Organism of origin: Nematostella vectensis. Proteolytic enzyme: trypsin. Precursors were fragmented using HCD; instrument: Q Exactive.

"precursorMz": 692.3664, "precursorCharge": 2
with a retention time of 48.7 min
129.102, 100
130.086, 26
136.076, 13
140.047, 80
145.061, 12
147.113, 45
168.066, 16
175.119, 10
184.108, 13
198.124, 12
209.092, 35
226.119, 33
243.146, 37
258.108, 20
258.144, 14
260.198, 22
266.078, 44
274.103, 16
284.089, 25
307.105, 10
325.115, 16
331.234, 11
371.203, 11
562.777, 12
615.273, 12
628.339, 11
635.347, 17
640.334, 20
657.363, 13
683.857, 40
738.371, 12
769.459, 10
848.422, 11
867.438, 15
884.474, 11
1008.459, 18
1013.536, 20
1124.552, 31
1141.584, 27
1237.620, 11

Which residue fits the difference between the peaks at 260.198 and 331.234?
The two peaks differ by 71.036; this matches alanine (A), residue mass 71.037.

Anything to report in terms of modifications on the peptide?
No modifications to list.

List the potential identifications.
NKQEDKFYAIK
P(correct): 0.99

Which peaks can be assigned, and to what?
y1 at 147.113, y2 at 260.198, y3 at 331.234, y6 at 769.459, y8 at 1013.536, y9 at 1141.584, y10(2+) at 635.347, b2 at 243.146, b3 at 371.203, b5 at 615.273, b9 at 1124.552, b9(2+) at 562.777, b10 at 1237.620, y1-H2O at 129.102, y1-NH3 at 130.086, b2-NH3 at 226.119, precursor-NH3(2+) at 683.857, internal QE at 258.108, immonium Y at 136.076